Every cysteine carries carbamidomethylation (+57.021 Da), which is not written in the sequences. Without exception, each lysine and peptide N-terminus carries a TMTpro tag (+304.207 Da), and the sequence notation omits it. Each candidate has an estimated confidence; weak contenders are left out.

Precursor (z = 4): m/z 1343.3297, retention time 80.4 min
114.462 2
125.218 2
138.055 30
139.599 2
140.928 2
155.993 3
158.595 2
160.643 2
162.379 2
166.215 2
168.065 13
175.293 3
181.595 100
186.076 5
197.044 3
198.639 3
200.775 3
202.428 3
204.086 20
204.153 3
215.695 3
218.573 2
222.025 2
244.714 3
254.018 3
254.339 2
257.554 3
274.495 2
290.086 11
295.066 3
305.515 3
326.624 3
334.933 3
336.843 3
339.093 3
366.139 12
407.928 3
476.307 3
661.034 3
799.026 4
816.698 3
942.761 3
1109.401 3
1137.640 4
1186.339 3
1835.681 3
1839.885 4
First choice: none found
Neutral mass: 5369.290 Da

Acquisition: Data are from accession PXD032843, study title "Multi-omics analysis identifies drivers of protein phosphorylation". Sample organism: Mus musculus. The protease here was trypsin. The fragmentation method was HCD.